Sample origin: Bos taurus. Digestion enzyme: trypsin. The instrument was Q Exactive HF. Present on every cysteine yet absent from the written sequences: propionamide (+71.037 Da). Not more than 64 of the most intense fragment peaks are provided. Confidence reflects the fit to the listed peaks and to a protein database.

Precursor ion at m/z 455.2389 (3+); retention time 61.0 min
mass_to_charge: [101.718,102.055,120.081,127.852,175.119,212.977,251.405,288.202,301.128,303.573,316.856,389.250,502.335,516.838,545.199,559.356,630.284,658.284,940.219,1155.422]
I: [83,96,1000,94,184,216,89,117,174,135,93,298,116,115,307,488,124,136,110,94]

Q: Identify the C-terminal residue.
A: R, that is, arginine.

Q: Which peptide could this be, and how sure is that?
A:
1. YHEDIFGLTLR - firm, 99%

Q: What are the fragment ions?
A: 102.055 [immonium E] | 120.081 [immonium F] | 175.119 [y1] | 288.202 [y2] | 301.128 [b2] | 389.250 [y3] | 502.335 [y4] | 545.199 [b4] | 559.356 [y5] | 630.284 [a5] | 658.284 [b5]

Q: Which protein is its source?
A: Nitric oxide synthase 3 (NOS3, P29473), residues 1157 to 1167.

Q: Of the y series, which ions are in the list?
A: y1, y2, y3, y4 and y5.

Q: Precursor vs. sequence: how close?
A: The theoretical value, m/z 455.2383, yields a relative error of +1.2 ppm.

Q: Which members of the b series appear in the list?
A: b2, b4 and b5.